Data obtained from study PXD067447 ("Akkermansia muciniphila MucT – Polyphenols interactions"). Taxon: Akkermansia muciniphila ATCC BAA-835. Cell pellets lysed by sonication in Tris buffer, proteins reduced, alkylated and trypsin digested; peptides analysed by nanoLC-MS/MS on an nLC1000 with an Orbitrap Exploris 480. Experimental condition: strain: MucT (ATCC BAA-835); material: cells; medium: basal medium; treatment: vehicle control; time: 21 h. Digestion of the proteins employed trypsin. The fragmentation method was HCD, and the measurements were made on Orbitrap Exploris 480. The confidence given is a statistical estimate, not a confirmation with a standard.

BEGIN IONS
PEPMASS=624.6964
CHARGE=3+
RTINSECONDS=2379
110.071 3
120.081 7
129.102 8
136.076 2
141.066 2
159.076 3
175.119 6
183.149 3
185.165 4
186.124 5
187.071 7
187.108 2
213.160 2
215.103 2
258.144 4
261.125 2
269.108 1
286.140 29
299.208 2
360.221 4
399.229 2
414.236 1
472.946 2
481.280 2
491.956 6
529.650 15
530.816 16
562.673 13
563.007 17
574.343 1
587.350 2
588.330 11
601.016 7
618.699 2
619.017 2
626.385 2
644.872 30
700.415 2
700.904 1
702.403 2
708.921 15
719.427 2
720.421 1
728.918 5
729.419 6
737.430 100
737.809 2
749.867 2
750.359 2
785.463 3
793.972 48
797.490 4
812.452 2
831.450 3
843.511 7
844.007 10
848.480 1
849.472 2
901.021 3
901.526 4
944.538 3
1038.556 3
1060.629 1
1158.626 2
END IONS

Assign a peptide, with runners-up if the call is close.
  ADVLGKLDVLEQFRLR - almost certain

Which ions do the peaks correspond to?
120.081 immonium F; 159.076 a(2); 175.119 y(1); 185.165 internal VL-CO; 186.124 internal GK; 187.071 b(2); 187.108 internal DV-CO; 213.160 internal VL; 215.103 internal DV; 258.144 a(3); 286.140 b(3); 299.208 internal LGK; 360.221 y(5)^2; 414.236 internal GKLD; 481.280 y(7)^2; 529.650 y(13)^3; 530.816 y(8)^2; 562.673 y(14)^3; 563.007 y(14)^3 13C; 574.343 y(4)-NH3; 588.330 y(9)^2; 601.016 y(15)^3; 618.699 p-H2O^3; 619.017 p-NH3^3; 644.872 y(10)^2; 700.415 y(11)-NH3^2; 702.403 y(5)-NH3; 708.921 y(11)^2; 719.427 y(5); 728.918 y(12)-NH3^2; 729.419 y(12)-NH3^2 13C; 737.430 y(12)^2; 785.463 y(13)-NH3^2; 793.972 y(13)^2; 812.452 b(8); 831.450 y(6)-NH3; 843.511 y(14)^2; 844.007 y(14)^2 13C; 848.480 y(6); 849.472 b(15)^2; 901.021 y(15)^2; 901.526 y(15)^2 13C; 944.538 y(7)-NH3; 1060.629 y(8); 1158.626 y(9)-NH3